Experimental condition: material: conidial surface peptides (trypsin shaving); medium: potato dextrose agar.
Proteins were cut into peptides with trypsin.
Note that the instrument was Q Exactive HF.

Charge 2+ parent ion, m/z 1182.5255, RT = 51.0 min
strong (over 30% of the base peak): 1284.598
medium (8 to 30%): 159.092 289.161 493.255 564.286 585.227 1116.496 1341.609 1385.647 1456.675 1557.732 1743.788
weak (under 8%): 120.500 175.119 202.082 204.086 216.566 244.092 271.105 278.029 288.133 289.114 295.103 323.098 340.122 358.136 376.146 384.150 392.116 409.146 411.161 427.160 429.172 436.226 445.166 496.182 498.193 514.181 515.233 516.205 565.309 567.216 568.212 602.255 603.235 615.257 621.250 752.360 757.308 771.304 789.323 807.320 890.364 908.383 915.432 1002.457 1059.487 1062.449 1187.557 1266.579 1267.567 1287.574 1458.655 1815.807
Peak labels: [(175.119, "y1 +R"), (289.161, "y3 +GG"), (436.226, "y4 +F"), (493.255, "y5 +G"), (564.286, "y6 +A"), (752.360, "y8 +ST"), (915.432, "y9 +Y"), (1002.457, "y10 +S"), (1059.487, "y11 +G"), (1116.496, "y12 +G"), (1187.557, "y13 +A"), (1284.598, "y14 +P"), (1385.647, "y15 +T"), (1456.675, "y16 +A"), (1557.732, "y17 +T"), (1743.788, "y18 +W"), (376.146, "b5"), (621.250, "b8 +SSA"), (807.320, "b9 +W"), (908.383, "b10 +T"), (1266.579, "y14-18"), (1267.567, "y14-17"), (244.092, "b3-18"), (358.136, "b5-18"), (445.166, "b6-18"), (603.235, "b8-18"), (789.323, "b9-18"), (890.364, "b10-18"), (1062.449, "b12-18"), (1287.574, "b15-18"), (202.082, "int(SGG)"), (288.133, "int(WT)"), (289.114, "int(SSGG)"), (159.092, "imm(W)")]
Peptide call: SSSGGSSAWTATPAGGSYSTAGFGGR (prob. 99%)
Mods: none
Elemental formula: C99H146N30O38
Matched intensity: 71%
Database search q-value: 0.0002
Neutral mass: 2363.036 Da
Stretches of unproven order: S1-G5, S6-A8, S19-T20